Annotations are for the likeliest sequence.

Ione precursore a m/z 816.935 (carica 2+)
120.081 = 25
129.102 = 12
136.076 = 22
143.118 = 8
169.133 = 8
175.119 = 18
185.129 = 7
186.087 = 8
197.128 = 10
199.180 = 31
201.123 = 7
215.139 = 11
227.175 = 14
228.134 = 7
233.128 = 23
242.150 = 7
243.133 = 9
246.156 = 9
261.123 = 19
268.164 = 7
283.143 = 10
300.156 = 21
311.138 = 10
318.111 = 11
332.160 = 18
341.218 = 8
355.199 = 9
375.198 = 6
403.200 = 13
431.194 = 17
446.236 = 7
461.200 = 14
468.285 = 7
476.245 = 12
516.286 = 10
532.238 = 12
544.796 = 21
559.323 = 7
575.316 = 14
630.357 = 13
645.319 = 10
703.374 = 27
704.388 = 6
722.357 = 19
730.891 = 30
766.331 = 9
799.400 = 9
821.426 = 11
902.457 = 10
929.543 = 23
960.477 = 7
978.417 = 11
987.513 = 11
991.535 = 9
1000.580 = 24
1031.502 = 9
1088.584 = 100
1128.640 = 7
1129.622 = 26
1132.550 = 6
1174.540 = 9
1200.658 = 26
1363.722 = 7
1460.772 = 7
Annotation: 175.119: y1 +R, 246.156: y2 +A, 375.198: y3 +E, 476.245: y4 +T, 575.316: y5 +V, 703.374: y6 +Q, 929.543: y8 +LL, 1000.580: y9 +A, 1129.622: y10 +E, 1200.658: y11 +A, 1363.722: y12 +Y, 1460.772: y13 +P, 730.891: y13^2, 799.400: b8-H2O, 242.150: a3, 332.160: int. PYA, 341.218: int. LQV, 461.200: int. PYAE, 532.238: int. PYAEA, 136.076: immonium Y
Leading candidate: ATPYAEALLQVTEAR
Probability correct: 0.99
Chemical formula: C72H117N19O24
Calculated monoisotopic mass: 1631.8519 Da
Matched intensity: 35%
Neutral mass: 1631.855 Da
Peptide ends: one end was not made by the enzyme
Order taken from the database: A1-T2

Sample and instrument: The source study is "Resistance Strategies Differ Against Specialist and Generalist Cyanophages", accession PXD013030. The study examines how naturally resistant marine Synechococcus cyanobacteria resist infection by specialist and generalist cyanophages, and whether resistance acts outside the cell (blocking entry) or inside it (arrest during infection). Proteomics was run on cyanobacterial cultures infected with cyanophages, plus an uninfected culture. Proteins extracted in 2% SDC with sonication, reduced, alkylated and digested twice with trypsin, desalted on C18 tips; label-free reverse-phase nanoLC (180 min gradient) on a Q Exactive Plus, positive mode, top-10 HCD. The sample: organism: Synechococcus; treatment: cyanophage infection. The proteins had been digested by trypsin. Fragment ions were generated by HCD.